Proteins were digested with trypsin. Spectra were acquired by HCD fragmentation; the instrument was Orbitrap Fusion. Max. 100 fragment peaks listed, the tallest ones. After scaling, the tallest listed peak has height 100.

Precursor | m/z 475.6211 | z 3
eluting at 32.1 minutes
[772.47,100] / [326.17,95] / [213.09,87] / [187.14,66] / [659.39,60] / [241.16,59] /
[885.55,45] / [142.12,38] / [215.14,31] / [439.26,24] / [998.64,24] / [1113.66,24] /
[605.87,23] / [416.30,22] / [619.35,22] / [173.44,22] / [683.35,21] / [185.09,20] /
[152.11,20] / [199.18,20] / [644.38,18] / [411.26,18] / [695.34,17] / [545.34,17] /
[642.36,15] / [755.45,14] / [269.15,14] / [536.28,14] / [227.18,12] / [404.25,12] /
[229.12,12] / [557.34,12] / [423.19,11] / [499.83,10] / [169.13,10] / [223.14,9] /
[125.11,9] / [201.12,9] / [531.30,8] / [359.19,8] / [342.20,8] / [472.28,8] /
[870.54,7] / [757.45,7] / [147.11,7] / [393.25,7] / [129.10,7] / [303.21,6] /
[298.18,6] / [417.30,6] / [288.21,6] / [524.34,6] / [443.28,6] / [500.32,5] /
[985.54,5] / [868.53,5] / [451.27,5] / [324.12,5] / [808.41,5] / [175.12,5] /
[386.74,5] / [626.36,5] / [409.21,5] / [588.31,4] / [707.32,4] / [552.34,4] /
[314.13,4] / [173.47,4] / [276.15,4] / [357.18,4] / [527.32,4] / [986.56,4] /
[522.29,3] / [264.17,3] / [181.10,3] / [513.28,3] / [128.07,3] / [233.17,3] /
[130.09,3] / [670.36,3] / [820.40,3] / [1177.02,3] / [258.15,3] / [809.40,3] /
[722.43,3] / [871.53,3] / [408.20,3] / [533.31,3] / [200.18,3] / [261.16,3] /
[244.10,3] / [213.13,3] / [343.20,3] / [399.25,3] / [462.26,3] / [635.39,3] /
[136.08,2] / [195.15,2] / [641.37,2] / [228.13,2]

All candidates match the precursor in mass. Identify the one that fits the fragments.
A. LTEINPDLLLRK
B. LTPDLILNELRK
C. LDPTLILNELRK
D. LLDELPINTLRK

The answer is B. Counting the matched b and y ions gives 5 for A, 15 for B, 13 for C and 5 for D.

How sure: 99%
Annotation: y(1)-H2O (129.10) | y(1)-NH3 (130.09) | y(1) (147.11) | a(2) (187.14) | b(2) (215.14) | y(4)-H2O++ (264.17) | y(2) (303.21) | internal TPD (314.13) | internal PDL (326.17) | internal DLI (342.20) | internal LNE (357.18) | y(6)++ (386.74) | y(10)+++ (404.25) | b(4)-H2O (409.21) | y(3) (416.30) | internal PDLI (439.26) | y(7)++ (443.28) | y(8)++ (499.83) | internal NELR (513.28) | b(5)-H2O (522.29) | y(4) (545.34) | y(9)++ (557.34) | y(10)++ (605.87) | y(5)-H2O (641.37) | y(5)-NH3 (642.36) | y(5) (659.39) | y(6)-NH3 (755.45) | y(6) (772.47) | y(7)-NH3 (868.53) | y(7) (885.55) | y(8) (998.64) | y(9) (1113.66)